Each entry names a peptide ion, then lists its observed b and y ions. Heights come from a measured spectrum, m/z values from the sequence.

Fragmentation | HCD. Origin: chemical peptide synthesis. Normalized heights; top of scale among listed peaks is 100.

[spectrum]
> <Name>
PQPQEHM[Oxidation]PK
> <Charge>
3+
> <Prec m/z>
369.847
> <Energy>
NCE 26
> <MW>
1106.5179
#,peak_mz,Abund,annotation
1,441.711,100,y7++
2,226.119,75,b2
3,244.166,28,y2
4,657.302,21,y5
5,391.201,17,y3
6,528.260,15,y4
7,785.361,10,y6
8,359.169,9,b6++
9,147.113,5,y1
10,451.230,4,b4
11,264.634,3,y4++
12,393.184,3,y6++

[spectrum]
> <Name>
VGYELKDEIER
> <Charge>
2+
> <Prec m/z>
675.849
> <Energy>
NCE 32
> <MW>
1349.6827
#,peak_mz,Abund,annotation
1,626.314,100,y10++
2,789.410,89,y6
3,661.315,78,y5
4,902.494,70,y7
5,597.804,50,y9++
6,1031.537,34,y8
7,546.288,33,y4
8,175.119,32,y1
9,449.203,28,b4
10,320.160,24,b3
11,451.751,17,y7++
12,516.272,15,y8++
13,417.246,14,y3
14,1251.622,9,y10
15,157.097,8,b2
16,395.209,8,y6++
17,1194.600,8,y9
18,304.162,7,y2
19,562.287,7,b5
20,805.409,5,b7
21,934.452,4,b8
22,1176.578,3,b10
23,588.793,2,b10++
24,690.382,2,b6
25,1047.536,2,b9

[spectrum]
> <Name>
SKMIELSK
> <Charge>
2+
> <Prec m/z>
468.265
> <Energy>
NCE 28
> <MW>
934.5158
#,peak_mz,Abund,annotation
1,720.396,100,y6
2,216.134,29,b2
3,589.356,25,y5
4,347.229,12,y3
5,424.749,12,y7++
6,234.145,10,y2
7,476.271,10,y4
8,347.175,9,b3
9,147.113,6,y1
10,702.385,6,b6
11,460.259,5,b4
12,789.417,2,b7
13,848.491,1,y7

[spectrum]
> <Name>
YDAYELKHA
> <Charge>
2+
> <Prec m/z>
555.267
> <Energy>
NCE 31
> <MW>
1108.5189
#,peak_mz,Abund,annotation
1,279.098,100,b2
2,227.114,63,y2
3,831.436,49,y7
4,760.399,41,y6
5,350.135,38,b3
6,597.336,36,y5
7,946.463,28,y8
8,416.222,27,y7++
9,473.735,23,y8++
10,355.209,21,y3
11,468.293,20,y4
12,380.703,9,y6++